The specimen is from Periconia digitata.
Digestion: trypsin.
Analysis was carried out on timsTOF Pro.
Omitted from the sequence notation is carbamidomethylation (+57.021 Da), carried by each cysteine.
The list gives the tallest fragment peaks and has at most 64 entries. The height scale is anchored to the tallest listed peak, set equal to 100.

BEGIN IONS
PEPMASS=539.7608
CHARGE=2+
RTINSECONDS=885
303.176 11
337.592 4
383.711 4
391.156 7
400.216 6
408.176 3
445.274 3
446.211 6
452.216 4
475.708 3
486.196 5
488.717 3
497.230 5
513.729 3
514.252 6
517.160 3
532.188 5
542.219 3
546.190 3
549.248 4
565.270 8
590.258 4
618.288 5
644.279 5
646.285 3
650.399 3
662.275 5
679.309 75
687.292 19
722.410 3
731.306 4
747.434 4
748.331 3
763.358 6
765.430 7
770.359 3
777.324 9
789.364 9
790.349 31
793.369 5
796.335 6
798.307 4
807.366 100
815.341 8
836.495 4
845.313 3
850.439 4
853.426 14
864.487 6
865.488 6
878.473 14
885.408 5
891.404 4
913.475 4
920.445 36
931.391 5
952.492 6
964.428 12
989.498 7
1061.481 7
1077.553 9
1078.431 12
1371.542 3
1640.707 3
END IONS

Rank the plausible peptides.
SALQNFDQR
Match confidence: 0.99

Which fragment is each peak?
303.176 is y2 | 391.156 is int FDQ | 400.216 is b4 | 452.216 is y7-17^2 | 497.230 is b5-17 | 514.252 is b5 | 565.270 is y4 | 662.275 is y5-17 | 679.309 is y5 | 789.364 is y6-18 | 790.349 is y6-17 | 807.366 is y6 | 920.445 is y7